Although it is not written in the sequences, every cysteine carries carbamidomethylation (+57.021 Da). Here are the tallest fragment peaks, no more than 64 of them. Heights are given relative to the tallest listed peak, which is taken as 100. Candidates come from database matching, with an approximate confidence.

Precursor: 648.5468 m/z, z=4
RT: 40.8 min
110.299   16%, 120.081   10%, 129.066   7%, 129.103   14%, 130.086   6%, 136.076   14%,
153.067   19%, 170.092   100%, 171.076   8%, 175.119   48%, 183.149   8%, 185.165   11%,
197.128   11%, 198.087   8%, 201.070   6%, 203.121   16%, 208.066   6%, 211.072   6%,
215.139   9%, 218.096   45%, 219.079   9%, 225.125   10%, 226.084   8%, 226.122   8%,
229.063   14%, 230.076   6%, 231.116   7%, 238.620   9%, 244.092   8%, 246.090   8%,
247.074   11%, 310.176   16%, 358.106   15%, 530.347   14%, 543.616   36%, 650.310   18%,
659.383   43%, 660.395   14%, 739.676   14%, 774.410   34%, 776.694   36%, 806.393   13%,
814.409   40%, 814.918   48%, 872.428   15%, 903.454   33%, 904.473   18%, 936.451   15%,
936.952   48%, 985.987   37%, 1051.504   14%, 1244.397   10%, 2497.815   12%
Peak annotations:
175.119  y1
530.347  y4
659.383  y5
774.410  y6
903.454  y7
814.409  y12^2+
936.451  y14^2+
985.987  y15^2+
1051.504  y16^2+
739.676  y17^3+
246.090  b2
229.063  b2-17
218.096  a2
136.076  Y immonium
814.918  y12^2+ iso1
936.952  y14^2+ iso1
Best hit: NMQDMVEDYRNKYEDEINKR at M+1 (probable)
Mods: none

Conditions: Sample origin: Homo sapiens. Digest: trypsin. Frag. method: HCD.